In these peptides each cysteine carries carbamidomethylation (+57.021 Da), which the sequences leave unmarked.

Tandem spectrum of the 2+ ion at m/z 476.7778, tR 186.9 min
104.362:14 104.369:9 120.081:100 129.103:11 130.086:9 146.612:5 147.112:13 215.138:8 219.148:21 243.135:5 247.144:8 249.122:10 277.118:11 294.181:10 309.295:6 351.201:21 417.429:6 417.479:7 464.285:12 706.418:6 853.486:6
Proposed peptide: VFELLGFK
ID confidence: 99%
Also possible: none found
Modified residues: none
Calculated mass: 951.5430 Da
Precursor mass error: -2.0 ppm
Bond coverage: 6 of 7
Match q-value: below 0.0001
Protein match: 4-hydroxyphenylpyruvate dioxygenase (hppD, A0ABR4RI68)
Taxon: Bordetella bronchiseptica
Measured neutral mass: 951.541 Da
Peak annotations:
mz,ion
120.081,immonium F
129.103,y1-H2O
130.086,y1-NH3
147.112,y1
215.138,int. EL-CO
219.148,a2
243.135,int. EL
247.144,b2
249.122,int. FE-CO
277.118,int. FE
294.181,y2
351.201,y3
464.285,y4
706.418,y6
853.486,y7

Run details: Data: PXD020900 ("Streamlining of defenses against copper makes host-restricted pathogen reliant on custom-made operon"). Sample organism: Bordetella bronchiseptica. Sample details: material: cells; medium: Stainer-Scholte medium. Enzyme used for proteolysis: trypsin. Instrument of acquisition: Q Exactive.